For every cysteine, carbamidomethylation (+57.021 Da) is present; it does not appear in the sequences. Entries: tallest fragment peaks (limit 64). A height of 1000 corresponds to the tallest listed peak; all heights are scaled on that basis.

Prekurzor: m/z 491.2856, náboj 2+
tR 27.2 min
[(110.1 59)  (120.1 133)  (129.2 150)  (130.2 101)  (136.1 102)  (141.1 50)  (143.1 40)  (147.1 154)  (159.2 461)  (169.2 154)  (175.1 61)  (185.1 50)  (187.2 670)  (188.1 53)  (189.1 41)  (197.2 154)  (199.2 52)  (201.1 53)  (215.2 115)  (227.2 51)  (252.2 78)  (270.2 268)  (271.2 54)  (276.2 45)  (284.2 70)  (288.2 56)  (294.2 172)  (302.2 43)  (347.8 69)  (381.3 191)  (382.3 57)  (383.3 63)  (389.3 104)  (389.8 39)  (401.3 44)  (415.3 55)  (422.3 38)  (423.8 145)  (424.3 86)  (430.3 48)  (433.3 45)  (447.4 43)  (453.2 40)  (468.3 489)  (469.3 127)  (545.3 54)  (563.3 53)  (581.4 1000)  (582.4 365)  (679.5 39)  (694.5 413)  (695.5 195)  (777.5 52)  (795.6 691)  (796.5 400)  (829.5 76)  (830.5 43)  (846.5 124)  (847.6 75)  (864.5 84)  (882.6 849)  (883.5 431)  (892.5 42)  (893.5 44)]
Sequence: VSTILSSFK - 99%
Modifications: none
Calculated monoisotopic mass: 980.5542 Da
Cleavages seen: 8 of 8
Protein's organism: Nitrosopumilus maritimus
Order taken from the database: none
Peak annotations: 147.1 = y1, 294.2 = y2, 381.3 = y3, 468.3 = y4, 581.4 = y5, 694.5 = y6, 347.8 = y6^2, 795.6 = y7, 882.6 = y8, 187.2 = b2, 288.2 = b3, 401.3 = b4, 129.2 = y1-H2O, 276.2 = y2-H2O, 563.3 = y5-H2O, 777.5 = y7-H2O, 389.3 = y7-H2O^2, 864.5 = y8-H2O, 169.2 = b2-H2O, 270.2 = b3-H2O, 383.3 = b4-H2O, 159.2 = a2, 120.1 = immonium F, 382.3 = y3 iso1, 469.3 = y4 iso1, 582.4 = y5 iso1, 695.5 = y6 iso1, 796.5 = y7 iso1, 883.5 = y8 iso1

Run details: Sample source (organism): Nitrosopumilus maritimus SCM1. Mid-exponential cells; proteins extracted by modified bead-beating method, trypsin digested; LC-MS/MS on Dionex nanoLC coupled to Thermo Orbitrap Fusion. Sample details: strain: SCM1; material: whole cells; medium: trace metal clean medium with 1 mM ammonia. Proteolytic enzyme: trypsin. Mass spectrometer used: Orbitrap Fusion. MS2 resolution: low (0.5 m/z tolerance).